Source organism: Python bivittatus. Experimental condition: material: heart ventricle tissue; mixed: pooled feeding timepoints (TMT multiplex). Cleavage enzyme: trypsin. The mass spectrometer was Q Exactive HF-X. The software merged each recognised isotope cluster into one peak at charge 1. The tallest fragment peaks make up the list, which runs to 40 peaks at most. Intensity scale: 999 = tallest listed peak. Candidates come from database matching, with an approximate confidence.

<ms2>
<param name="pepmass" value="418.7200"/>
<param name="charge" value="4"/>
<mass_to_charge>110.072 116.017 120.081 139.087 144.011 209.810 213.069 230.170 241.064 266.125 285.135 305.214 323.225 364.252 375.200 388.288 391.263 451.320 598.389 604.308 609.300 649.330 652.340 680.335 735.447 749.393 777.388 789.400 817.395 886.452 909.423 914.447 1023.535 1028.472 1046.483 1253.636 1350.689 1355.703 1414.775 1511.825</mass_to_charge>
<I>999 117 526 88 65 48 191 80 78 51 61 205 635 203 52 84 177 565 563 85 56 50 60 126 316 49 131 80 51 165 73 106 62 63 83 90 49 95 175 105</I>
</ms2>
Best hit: (+304.21)-C(+57.02)PSC(+57.02)GAHFK(+304.21), probability 99%
Modifications: a TMTpro tag on the N-terminus, carbamidomethylation on C1, carbamidomethylation on C4 and a TMTpro tag on K9
Share of listed intensity explained: 51%
Bonds covered: 5 of 8
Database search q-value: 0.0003
Protein match: Cytochrome c oxidase subunit 5B, mitochondrial (LOC103060412, A0A9F2WGP7)
Protein positions: 117-125
Order taken from the database: P2-S3, C4-A6
Interpreted peaks:
y1 451.320
y2 598.389
y3 735.447
y6 1023.535
y8^2+ 604.308
b3 649.330
int. GAH 266.125
int. HF 285.135
immonium H 110.072
immonium F 120.081
intact tag 305.214